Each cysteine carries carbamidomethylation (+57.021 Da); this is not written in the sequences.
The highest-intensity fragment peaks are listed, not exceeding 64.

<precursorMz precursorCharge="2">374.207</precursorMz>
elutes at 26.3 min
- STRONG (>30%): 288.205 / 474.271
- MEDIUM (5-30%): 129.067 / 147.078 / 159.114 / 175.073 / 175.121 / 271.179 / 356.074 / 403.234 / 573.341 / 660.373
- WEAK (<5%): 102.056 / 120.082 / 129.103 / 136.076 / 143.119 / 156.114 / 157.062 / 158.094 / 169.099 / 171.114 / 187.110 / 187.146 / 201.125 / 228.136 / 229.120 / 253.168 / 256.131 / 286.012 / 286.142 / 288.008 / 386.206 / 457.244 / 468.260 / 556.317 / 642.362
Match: SSVADLR, very strong, 99%
Formula: C30H54N10O12; Cleavages seen: 6 of 6; Neutral mass: 746.399 Da; Residues whose order the peaks leave open: none
Assignments:
m/z 143.119: VA-CO internal
m/z 147.078: a2
m/z 157.062: b2-H2O
m/z 158.094: y1-NH3
m/z 159.114: SV-CO internal
m/z 169.099: SV-H2O internal
m/z 171.114: VA internal
m/z 175.073: b2
m/z 175.121: y1
m/z 187.110: SV internal
m/z 201.125: DL-CO internal
m/z 229.120: DL internal
m/z 256.131: b3-H2O
m/z 271.179: y2-NH3
m/z 286.142: VAD internal
m/z 288.205: y2
m/z 386.206: y3-NH3
m/z 403.234: y3
m/z 457.244: y4-NH3
m/z 474.271: y4
m/z 556.317: y5-NH3
m/z 573.341: y5
m/z 642.362: y6-H2O
m/z 660.373: y6

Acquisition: Digestion of the proteins employed trypsin. The fragmentation method was HCD, and the measurements were made on Orbitrap Fusion Lumos.